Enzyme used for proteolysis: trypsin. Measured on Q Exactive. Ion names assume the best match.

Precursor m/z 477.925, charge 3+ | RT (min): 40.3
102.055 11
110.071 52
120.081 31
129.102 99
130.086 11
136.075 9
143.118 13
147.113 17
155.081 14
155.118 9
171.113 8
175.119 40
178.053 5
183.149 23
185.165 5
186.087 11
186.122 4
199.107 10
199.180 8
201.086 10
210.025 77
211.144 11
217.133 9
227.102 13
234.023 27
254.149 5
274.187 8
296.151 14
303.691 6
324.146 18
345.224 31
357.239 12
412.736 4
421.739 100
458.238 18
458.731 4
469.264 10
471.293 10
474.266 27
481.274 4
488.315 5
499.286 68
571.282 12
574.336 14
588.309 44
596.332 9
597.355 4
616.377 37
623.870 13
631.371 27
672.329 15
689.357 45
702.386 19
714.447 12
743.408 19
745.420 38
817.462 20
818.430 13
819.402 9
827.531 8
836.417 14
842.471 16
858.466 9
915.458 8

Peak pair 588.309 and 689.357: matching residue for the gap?
A gap of 101.048 fits threonine (T), residue mass 101.048.

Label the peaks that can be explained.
[(175.119, "y1"), (274.187, "y2"), (345.224, "y3"), (474.266, "y4"), (588.309, "y5"), (689.357, "y6"), (836.417, "y7"), (499.286, "b5"), (743.408, "b7"), (571.282, "y5-NH3"), (672.329, "y6-NH3"), (819.402, "y7-NH3"), (915.458, "y8-H2O"), (458.238, "y8-H2O(2+)"), (458.731, "y8-NH3(2+)"), (211.144, "b2-NH3"), (481.274, "b5-H2O"), (471.293, "a5"), (102.055, "Imm-E"), (120.081, "Imm-F")]

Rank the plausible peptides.
KVAEAPFTNEAVR 0.99

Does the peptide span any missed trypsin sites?
missed=1; after K1.

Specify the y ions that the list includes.
y1, y2, y3, y4, y5, y6 and y7.